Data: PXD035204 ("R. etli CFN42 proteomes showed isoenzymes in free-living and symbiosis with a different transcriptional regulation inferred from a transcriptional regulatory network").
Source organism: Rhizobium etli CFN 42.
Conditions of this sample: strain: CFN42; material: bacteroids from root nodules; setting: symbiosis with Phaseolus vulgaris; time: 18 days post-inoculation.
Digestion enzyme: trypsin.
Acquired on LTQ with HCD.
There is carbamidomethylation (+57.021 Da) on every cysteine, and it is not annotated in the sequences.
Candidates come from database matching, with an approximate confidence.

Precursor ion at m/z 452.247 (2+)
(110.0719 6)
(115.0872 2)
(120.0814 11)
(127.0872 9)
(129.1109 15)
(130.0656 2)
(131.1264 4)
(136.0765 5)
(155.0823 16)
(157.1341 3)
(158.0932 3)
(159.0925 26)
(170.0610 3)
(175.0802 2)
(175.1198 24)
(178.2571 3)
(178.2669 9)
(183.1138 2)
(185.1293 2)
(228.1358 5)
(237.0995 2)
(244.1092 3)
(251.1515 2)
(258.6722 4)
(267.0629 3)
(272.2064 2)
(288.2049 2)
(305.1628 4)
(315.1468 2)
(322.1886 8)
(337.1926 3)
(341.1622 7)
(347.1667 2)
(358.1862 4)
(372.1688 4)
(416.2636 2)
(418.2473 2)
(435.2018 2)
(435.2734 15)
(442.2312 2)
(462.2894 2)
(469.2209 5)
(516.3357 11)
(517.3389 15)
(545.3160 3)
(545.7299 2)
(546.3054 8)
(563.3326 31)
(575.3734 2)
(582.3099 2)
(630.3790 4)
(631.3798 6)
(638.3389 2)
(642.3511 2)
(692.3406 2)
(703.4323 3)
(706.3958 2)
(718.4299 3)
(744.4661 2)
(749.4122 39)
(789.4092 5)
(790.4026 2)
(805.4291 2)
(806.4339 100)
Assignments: y1 at 175.12; y2 at 322.19; y3 at 435.27; y4 at 563.33; y5 at 749.41; y6 at 806.43; b2 at 155.08; b3 at 341.16; b4 at 469.22; b5 at 582.31; y1-17 at 158.09; y2-17 at 305.16; y3-17 at 418.25; y4-17 at 546.31; y6-17 at 789.41; a2 at 127.09; int(GW) at 244.11; int(WQ) at 315.15; int(GWQ) at 372.17; F immonium at 120.08; W immonium at 159.09
Plausible peptides:
- PGWQLFR (confident, 99%)
Calculated mass: 902.4763 Da
Cleavages seen: 6 of 6
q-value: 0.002
Protein match: Probable phosphoglycerate mutase protein (RHE_CH00893, Q2KBT2)